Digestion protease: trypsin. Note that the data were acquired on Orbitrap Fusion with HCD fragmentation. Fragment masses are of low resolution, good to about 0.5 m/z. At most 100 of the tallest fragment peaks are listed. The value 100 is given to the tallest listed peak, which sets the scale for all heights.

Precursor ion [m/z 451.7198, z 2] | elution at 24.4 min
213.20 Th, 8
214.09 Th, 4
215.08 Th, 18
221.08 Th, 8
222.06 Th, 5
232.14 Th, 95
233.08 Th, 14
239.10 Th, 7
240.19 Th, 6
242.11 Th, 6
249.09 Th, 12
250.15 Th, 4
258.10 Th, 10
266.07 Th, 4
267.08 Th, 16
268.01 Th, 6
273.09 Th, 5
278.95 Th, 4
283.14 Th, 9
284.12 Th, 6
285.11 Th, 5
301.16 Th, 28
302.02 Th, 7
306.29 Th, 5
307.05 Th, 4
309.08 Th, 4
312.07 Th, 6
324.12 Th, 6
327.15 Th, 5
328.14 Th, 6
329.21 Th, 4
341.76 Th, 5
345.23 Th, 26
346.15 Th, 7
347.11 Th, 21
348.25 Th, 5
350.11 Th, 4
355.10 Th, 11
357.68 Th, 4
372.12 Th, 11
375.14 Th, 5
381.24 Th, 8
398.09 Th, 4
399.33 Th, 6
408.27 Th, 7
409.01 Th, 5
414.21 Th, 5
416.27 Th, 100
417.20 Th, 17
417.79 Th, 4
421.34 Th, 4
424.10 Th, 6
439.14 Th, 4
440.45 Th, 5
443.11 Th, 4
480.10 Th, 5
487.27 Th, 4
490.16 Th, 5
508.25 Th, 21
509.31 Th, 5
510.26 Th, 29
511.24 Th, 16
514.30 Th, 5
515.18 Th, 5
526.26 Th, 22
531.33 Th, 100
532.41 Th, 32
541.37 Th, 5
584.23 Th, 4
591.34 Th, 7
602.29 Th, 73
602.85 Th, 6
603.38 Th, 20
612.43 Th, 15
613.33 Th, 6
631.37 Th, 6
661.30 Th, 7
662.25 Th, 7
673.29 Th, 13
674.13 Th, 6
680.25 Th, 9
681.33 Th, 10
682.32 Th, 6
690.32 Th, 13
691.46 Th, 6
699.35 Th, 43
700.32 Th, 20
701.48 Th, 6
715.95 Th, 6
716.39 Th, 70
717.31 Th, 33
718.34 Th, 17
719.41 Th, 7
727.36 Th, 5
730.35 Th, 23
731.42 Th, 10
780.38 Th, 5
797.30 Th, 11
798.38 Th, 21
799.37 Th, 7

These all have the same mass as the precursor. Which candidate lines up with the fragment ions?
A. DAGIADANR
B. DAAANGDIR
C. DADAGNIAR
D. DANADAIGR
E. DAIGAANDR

D; DANADAIGR. Per candidate, the matched b and y ions number 1 for A, 4 for B, 4 for C, 11 for D and 4 for E.

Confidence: high
Fragment ions: y(5)+ (531.33) | y(4)+ (416.27) | y(2)+ (232.14) | y(6)+ (602.29) | y(7)+ (716.39) | y(7)-NH3+ (699.35) | y(7)+ iso1 (717.31) | y(5)+ iso1 (532.41) | b(3)+ (301.16) | y(3)+ (345.23) | y(7)-NH3+ iso1 (700.32) | y(2)-NH3+ (215.08) | y(4)+ iso1 (417.20) | b(4)+ (372.12) | b(4)-NH3+ (355.10) | b(3)-H2O+ (283.14) | y(5)-NH3+ (514.30) | a(3)+ (273.09) | b(5)+ (487.27)